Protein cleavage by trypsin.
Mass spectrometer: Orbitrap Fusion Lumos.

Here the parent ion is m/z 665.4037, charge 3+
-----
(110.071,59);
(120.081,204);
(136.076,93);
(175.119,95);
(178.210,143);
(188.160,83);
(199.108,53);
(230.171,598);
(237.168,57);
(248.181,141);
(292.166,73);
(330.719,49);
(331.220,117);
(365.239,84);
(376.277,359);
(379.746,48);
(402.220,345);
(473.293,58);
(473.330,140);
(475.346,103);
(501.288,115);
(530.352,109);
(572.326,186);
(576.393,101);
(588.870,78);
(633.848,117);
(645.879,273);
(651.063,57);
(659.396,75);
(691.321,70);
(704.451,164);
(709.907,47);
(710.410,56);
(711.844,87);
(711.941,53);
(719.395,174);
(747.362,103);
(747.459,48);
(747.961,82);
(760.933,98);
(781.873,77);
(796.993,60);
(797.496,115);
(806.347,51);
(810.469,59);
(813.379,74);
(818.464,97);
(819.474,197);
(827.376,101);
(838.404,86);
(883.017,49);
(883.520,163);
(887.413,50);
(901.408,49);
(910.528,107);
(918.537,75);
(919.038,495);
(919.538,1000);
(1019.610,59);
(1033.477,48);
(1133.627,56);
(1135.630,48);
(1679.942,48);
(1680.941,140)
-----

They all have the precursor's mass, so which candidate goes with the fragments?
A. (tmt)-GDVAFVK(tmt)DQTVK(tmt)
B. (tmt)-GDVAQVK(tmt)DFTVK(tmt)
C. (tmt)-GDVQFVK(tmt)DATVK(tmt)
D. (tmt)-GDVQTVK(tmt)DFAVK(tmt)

A - (tmt)-GDVAFVK(tmt)DQTVK(tmt).

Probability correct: 99%
Ions assigned:
120.081  imm. F
230.171  whole tag
376.277  y1
402.220  b2
473.293  a3
475.346  y2
501.288  b3
572.326  b4
576.393  y3
588.870  y6++
645.879  b8++
659.396  p-H2O+++
704.451  y4
709.907  b9++
710.410  b9++ 13C
711.941  y8++
719.395  b5
747.459  y9++
747.961  y9++ 13C
796.993  y10++
797.496  y10++ 13C
818.464  b6
819.474  y5